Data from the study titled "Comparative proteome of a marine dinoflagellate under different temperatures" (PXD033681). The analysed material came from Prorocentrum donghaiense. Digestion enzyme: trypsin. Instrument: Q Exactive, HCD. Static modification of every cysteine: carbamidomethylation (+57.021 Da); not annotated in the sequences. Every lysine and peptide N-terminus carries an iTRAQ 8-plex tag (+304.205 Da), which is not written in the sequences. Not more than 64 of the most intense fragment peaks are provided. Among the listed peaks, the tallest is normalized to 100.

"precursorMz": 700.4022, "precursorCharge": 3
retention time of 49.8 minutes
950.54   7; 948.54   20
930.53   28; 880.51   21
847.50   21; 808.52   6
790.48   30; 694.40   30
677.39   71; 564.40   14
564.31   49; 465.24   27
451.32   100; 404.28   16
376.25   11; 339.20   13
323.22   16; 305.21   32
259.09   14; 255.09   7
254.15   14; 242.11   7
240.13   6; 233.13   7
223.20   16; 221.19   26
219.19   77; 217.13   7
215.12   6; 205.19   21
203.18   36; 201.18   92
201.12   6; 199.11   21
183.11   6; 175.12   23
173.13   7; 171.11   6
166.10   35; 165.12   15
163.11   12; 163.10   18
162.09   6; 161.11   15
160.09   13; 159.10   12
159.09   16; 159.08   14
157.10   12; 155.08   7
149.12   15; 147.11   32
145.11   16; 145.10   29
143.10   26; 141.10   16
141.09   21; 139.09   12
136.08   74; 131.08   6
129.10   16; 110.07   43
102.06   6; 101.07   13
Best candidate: CVILGTVTASVNEK (prob. 99%)
PTMs: only the fixed ones
Molecular formula: C77[13C]14H159N23[15N]2O28S
Matched intensity: 28%
Bond coverage: 9 of 13
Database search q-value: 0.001
From protein: Protochlorophyllide reductase (PCOR1329_LOCUS22066, A0ABN9RN13)
Location: 105-118
Precursor neutral mass: 2098.185 Da
Residues whose order the peaks leave open: V7-A9, S10-V11, N12-E13
Peak labels:
  451.32 y1
  694.40 y3
  880.51 y5
  465.24 b1
  564.31 b2
  677.39 b3
  790.48 b4
  847.50 b5
  948.54 b6
  930.53 b6-H2O
  102.06 imm E